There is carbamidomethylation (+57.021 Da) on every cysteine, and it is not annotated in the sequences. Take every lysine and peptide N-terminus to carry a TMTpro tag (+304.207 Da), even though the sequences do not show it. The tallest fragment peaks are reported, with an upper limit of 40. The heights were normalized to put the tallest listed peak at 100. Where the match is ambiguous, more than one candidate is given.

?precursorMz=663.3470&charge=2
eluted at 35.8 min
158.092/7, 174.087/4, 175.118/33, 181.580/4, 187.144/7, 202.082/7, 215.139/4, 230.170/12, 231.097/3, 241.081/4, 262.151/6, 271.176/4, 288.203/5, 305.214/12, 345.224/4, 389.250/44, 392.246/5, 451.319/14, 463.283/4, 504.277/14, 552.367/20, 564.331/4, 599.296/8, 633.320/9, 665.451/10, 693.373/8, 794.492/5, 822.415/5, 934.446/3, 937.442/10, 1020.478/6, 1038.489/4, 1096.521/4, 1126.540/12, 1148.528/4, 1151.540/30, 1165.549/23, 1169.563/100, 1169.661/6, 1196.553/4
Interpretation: SATEEDTIR
Match confidence: 99%
Other candidates: nothing close
Modifications: only the fixed ones | Molecular formula: C48[13C]7H93N13[15N]2O22 | Calculated monoisotopic mass: 1324.6795 Da | Precursor error: -0.1 ppm | Cleavages seen: 8 of 8 | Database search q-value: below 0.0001 | Precursor neutral mass: 1324.679 Da | Stretches of unproven order: none
Marked peaks:
y1-NH3: 158.09
y1: 175.12
y2-NH3: 271.18
y2: 288.20
cleaved tag: 305.21
y3: 389.25
b1: 392.25
b2: 463.28
y4: 504.28
b3: 564.33
y5: 633.32
b4: 693.37
b5: 822.42
y8: 934.45
b6: 937.44
b7-H2O: 1020.48
b7: 1038.49

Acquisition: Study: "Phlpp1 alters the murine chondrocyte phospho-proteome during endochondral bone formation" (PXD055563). Species sampled: Mus musculus. The proteins had been digested by trypsin. The peptides were measured on Orbitrap Fusion Lumos.